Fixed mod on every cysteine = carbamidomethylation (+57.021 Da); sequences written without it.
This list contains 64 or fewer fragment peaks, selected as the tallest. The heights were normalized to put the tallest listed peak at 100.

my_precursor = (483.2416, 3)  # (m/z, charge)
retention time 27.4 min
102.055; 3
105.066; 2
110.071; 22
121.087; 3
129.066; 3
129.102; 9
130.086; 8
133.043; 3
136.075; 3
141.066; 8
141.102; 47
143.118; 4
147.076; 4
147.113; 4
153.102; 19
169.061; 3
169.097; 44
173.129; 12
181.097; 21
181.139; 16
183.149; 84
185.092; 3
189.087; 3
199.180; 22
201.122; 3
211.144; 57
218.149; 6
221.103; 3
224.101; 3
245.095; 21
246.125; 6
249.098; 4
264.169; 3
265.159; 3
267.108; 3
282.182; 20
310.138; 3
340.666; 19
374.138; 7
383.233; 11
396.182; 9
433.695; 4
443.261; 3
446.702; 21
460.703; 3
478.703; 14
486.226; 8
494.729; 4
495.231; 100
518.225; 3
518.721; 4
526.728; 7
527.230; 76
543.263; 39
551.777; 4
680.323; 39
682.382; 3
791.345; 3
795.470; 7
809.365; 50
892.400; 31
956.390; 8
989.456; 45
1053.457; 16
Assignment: APLIPM[+15.9949]EHCTTR[+6.0201]
Match probability: 0.98
Alternative assignments: -
Chemical formula: C54[13C]6H100N18O19S2; Theoretical neutral mass: 1446.7055 Da; Precursor mass error: -1.7 ppm; Cleavages seen: 9 of 11; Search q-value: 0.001; Protein match: SPARC (SPARC, P09486); Precursor neutral mass: 1446.703 Da
Interpreted peaks:
m/z 102.055: imm E
m/z 110.071: imm H
m/z 133.043: imm C(cam)
m/z 141.102: a2
m/z 169.097: b2
m/z 181.139: y1
m/z 183.149: int. PL-CO
m/z 211.144: int. PL
m/z 245.095: int. PM[+15.9949]
m/z 249.098: int. EH-H2O
m/z 264.169: b3-H2O
m/z 265.159: y2-NH3
m/z 267.108: int. EH
m/z 282.182: b3
m/z 340.666: y5 2+
m/z 374.138: int. PM[+15.9949]E
m/z 383.233: y3
m/z 396.182: y6-H2O 2+
m/z 446.702: y7-CH4SO 2+
m/z 478.703: y7 2+
m/z 495.231: y8-CH4SO 2+
m/z 518.225: y8-H2O 2+
m/z 518.721: y8-NH3 2+
m/z 527.230: y8 2+
m/z 543.263: y4
m/z 680.323: y5
m/z 809.365: y6
m/z 892.400: y7-CH4SO
m/z 956.390: y7
m/z 989.456: y8-CH4SO
m/z 1053.457: y8

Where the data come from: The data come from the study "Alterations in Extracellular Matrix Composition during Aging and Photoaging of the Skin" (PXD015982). Biological source: Homo sapiens. Experimental condition: material: skin, hip. Proteolytic enzyme: trypsin. Recorded on LTQ Orbitrap Velos.